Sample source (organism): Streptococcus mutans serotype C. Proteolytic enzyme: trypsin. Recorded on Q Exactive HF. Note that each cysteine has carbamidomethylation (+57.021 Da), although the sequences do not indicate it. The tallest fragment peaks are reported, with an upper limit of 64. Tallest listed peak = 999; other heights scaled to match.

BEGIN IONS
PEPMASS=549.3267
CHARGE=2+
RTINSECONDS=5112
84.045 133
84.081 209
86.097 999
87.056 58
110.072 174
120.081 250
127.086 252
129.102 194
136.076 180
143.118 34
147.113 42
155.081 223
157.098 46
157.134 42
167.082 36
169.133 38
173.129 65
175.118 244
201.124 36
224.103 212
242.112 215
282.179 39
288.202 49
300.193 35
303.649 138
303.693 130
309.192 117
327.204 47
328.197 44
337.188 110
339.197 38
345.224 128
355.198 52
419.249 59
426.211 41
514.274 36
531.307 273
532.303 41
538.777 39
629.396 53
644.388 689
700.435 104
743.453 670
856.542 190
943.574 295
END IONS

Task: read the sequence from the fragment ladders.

For the precursor at m/z 549.3267 in charge state 2+, the neutral mass is 1096.639 Da.

y series, C-terminal end first, starting from the mass of water plus a proton (19.018):
y1 175.118: +156.100 = R
y2 288.202: +113.084 = L/I
y3 345.224: +57.022 = G
y4 531.307: +186.083 = W
y5 644.388: +113.081 = L/I
y6 743.453: +99.065 = V
y7 856.542: +113.089 = L/I
y8 943.574: +87.032 = S
Step from the final y ion to the whole peptide (MH+): 154.07 = possibly G + P

In the b series, reading runs from the N-terminus and begins at a proton (1.007):
b2 155.081: +154.074 = possibly G + P
b3 242.112: +87.031 = S
b4 355.198: +113.086 = L/I

Sequence with mass gaps: {154.074}SLVLWGLR. L stands for leucine or isoleucine, which have the same mass.

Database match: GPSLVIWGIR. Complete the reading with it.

GP weighs 154.074, for the gap of 154.074.
Total: 1096.639 Da calculated, 1096.639 Da from the precursor.

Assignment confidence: 99%
Peak assignments: 175.118 = y1, 288.202 = y2, 345.224 = y3, 531.307 = y4, 644.388 = y5, 743.453 = y6, 856.542 = y7, 943.574 = y8, 155.081 = b2, 242.112 = b3, 355.198 = b4, 328.197 = y3-NH3, 514.274 = y4-NH3, 224.103 = b3-H2O, 337.188 = b4-H2O, 127.086 = a2, 327.204 = a4, 173.129 = int. SL-CO, 201.124 = int. SL, 282.179 = int. SLV-H2O, 300.193 = int. SLV, 86.097 = L/I immonium